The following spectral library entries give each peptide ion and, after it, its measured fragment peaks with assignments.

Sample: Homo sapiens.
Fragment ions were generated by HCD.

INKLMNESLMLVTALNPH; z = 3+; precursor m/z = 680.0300
110.07 = 390 = immonium H
120.08 = 368
129.10 = 321
133.06 = 71
136.08 = 170
145.10 = 46 = int. TA-CO
156.08 = 510 = y1
157.13 = 51
169.13 = 68
173.09 = 57 = int. TA
173.13 = 49 = int. SL-CO
183.11 = 70 = int. SL-H2O
185.16 = 73
201.12 = 53 = int. SL
217.14 = 202 = int. LM-CO
226.12 = 51
228.13 = 73 = b2
235.12 = 729 = y2-H2O
245.13 = 80 = int. LM
251.15 = 51
253.13 = 999 = y2
313.11 = 55
349.16 = 77 = y3-H2O
367.17 = 78 = y3
432.18 = 122
432.23 = 60
480.26 = 258 = y4
542.33 = 47
551.29 = 219 = y5
629.36 = 45
635.32 = 58 = y6-NH3
647.33 = 61
652.34 = 428 = y6
733.39 = 48
751.41 = 203 = y7
864.49 = 49 = y8
1043.55 = 63 = b9
1156.58 = 53 = b10-H2O
1174.60 = 49 = b10
1923.58 = 47
Confidence in the match: almost certain